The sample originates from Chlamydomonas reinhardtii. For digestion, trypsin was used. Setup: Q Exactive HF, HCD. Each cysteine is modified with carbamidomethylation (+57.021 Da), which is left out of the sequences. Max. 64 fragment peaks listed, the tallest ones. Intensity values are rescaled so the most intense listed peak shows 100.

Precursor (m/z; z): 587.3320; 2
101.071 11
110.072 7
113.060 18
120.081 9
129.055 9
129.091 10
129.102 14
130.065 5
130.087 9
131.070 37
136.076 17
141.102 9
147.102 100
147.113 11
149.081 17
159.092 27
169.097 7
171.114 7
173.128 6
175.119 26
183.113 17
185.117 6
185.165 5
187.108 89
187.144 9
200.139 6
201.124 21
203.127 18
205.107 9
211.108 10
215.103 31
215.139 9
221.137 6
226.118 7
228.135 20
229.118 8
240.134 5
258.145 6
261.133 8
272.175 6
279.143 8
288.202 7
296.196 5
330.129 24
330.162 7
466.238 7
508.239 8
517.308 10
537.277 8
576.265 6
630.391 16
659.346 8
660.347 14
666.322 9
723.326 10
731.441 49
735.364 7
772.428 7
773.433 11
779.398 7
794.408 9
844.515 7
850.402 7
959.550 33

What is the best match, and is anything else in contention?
{"DVDITIQTLR": 0.90}

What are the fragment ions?
y1	175.119
y2	288.202
y4	517.308
y5	630.391
y6	731.441
y7	844.515
y8	959.550
b2	215.103
b3	330.129
a2	187.108
Imm-Q	101.071
Apparently also in the isolation window: TAQHLFSQALEAYQR (3+, m/z 588.30): y3 466.238, y4 537.277, y5 666.322, y6 779.398